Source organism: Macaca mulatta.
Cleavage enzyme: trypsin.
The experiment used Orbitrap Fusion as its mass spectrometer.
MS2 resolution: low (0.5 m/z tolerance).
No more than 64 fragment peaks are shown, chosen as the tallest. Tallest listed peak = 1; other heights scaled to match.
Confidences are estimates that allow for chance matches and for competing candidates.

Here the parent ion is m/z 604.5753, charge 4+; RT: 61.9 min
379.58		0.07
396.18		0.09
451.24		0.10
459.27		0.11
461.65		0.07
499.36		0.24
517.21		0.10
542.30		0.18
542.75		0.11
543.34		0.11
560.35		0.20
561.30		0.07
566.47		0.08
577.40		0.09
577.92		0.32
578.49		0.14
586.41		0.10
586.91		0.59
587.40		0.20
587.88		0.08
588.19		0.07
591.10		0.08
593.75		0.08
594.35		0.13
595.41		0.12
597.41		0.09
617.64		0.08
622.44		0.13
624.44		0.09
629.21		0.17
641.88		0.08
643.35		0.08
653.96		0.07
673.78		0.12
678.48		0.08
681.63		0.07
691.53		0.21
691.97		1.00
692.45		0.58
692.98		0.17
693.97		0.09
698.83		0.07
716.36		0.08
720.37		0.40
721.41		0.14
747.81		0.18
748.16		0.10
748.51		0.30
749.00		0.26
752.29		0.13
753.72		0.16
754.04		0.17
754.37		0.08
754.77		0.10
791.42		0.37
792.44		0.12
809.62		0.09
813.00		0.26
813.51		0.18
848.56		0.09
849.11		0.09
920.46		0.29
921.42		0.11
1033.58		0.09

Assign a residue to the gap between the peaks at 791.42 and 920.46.
Spacing 129.04 -> glutamate (E), residue mass 129.04.

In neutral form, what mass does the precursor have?
2414.272 Da; that is (m/z − 1.00728) times 4.

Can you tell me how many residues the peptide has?
Residue count: 15.

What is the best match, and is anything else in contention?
{"(tmtpro)-K(tmtpro)C(cam)STSPLLEAC(cam)TFHR": "firm"}

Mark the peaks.
459.27 is y3 | 560.35 is y4 | 720.37 is y5 | 791.42 is y6 | 920.46 is y7 | 1033.58 is y8 | 517.21 is y8++ | 622.44 is y10++ | 716.36 is y12++ | 586.91 is b5++ | 691.97 is b7++ | 748.51 is b8++ | 813.00 is b9++ | 848.56 is b10++ | 542.30 is y4-H2O | 561.30 is y4 isotope | 721.41 is y5 isotope | 792.44 is y6 isotope | 921.42 is y7 isotope

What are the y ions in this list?
y3, y4, y5, y6, y7, y8, y10 and y12.